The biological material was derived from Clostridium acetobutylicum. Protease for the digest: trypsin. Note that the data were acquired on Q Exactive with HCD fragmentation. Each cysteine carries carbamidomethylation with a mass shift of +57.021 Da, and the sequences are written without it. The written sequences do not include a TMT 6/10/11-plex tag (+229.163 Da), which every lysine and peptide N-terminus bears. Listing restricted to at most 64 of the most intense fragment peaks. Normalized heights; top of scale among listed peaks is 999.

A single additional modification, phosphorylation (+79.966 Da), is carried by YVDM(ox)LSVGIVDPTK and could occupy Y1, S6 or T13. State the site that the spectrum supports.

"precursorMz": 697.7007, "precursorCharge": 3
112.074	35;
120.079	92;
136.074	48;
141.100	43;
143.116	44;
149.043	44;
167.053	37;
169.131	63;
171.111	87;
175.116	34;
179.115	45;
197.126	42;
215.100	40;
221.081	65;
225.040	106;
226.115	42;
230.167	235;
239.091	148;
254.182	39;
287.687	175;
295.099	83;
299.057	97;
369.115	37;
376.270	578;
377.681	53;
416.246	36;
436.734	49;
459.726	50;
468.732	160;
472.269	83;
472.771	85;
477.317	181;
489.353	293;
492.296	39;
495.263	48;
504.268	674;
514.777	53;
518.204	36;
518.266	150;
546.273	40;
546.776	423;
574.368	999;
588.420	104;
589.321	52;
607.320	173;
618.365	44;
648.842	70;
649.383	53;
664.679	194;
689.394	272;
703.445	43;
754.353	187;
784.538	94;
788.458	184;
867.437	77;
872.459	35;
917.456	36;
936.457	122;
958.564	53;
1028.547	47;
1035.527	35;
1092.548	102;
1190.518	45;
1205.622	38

The evidence from b3 at 607.320, b4 at 754.353 and b5 at 867.437 fits S6 and not Y1. On the basis of y3 at 574.368, y4 at 689.394 and y5 at 788.458, the site that fits is S6, not T13. The modification resides on S6; written in full, YVDM(ox)LS(ph)VGIVDPTK.

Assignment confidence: 0.99
Labelled peaks: 136.074 [imm(Y)], 143.116 [int GI-CO], 171.111 [int GI], 215.100 [int VD], 230.167 [intact tag], 287.687 [y3(2+)], 376.270 [y1], 477.317 [y2], 492.296 [b2], 574.368 [y3], 607.320 [b3], 689.394 [y4], 754.353 [b4], 788.458 [y5], 867.437 [b5], 936.457 [b6-H3PO4], 958.564 [y7], 1035.527 [b7-H3PO4], 1092.548 [b8-H3PO4], 1190.518 [b8], 1205.622 [b9-H3PO4]